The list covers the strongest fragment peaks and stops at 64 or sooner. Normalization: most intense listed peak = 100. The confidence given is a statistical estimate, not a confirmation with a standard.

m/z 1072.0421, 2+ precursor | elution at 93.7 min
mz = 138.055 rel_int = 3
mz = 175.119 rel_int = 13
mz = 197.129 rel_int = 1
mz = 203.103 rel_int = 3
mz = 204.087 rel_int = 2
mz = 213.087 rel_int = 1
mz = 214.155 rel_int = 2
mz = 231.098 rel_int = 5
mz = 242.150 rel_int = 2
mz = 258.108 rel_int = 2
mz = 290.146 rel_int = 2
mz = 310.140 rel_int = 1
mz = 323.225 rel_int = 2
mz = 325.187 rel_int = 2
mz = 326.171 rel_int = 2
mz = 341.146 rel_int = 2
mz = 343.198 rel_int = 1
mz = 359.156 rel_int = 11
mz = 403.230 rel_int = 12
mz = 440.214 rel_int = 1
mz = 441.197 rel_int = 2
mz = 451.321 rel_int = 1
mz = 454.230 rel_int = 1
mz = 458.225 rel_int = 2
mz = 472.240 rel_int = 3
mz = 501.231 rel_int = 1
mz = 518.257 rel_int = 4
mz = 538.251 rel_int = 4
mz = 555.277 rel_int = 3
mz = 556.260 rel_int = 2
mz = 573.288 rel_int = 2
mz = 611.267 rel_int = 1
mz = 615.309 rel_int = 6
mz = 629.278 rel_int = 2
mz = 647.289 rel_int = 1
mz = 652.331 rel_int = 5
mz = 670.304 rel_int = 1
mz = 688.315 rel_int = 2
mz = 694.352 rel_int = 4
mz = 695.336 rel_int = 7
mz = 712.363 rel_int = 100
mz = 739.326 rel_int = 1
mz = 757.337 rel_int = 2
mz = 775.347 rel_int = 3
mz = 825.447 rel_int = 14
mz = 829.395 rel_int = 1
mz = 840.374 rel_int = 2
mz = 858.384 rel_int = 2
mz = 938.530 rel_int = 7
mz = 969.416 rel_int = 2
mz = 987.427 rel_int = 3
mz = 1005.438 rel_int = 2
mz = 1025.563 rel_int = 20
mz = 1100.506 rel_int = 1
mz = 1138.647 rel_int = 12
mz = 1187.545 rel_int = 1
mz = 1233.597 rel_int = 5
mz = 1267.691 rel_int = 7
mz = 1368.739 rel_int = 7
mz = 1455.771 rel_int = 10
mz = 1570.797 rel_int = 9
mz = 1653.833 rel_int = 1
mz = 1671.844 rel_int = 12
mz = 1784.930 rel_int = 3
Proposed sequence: TEQLTDSTEISLLPPDIDR (99%)
Elemental formula: C91H151N23O36; Mass error: +0.2 ppm; Protein match: Glycerol-3-phosphate dehydrogenase, mitochondrial (Gpd2, P35571); Location: 609-627; Organism: Rattus norvegicus; Neutral mass: 2142.070 Da; Order taken from the database: T1-E2
Fragment annotation:
- 175.119: y1
- 203.103: a2
- 213.087: b2-H2O
- 214.155: int. QL-CO
- 231.098: b2
- 242.150: int. QL
- 258.108: int. EQ
- 290.146: y2
- 310.140: int. PPD
- 325.187: int. QLT-H2O
- 326.171: int. PDI
- 341.146: b3-H2O
- 343.198: int. QLT
- 359.156: b3
- 403.230: y3
- 441.197: int. PDID
- 454.230: b4-H2O
- 458.225: int. QLTD
- 472.240: b4
- 501.231: y4-NH3
- 518.257: y4
- 538.251: int. PPDID
- 555.277: b5-H2O
- 556.260: b5-NH3
- 573.288: b5
- 615.309: y5
- 670.304: b6-H2O
- 688.315: b6
- 694.352: y6-H2O
- 695.336: y6-NH3
- 712.363: y6
- 757.337: b7-H2O
- 775.347: b7
- 825.447: y7
- 858.384: b8-H2O
- 938.530: y8
- 987.427: b9-H2O
- 1005.438: b9
- 1025.563: y9
- 1100.506: b10-H2O
- 1138.647: y10
- 1187.545: b11-H2O
- 1267.691: y11
- 1368.739: y12
- 1455.771: y13
- 1570.797: y14
- 1653.833: y15-H2O
- 1671.844: y15
- 1784.930: y16

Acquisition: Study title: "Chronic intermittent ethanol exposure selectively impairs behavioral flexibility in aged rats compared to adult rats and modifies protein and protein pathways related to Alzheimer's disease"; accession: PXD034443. Taxon: Rattus norvegicus. Recorded for this sample: material: hippocampus; time: young adult (8 weeks old at start); tmt mix: ethanol gavage and water gavage rats; fraction: 4. Enzyme: trypsin. These spectra were measured on Q Exactive HF.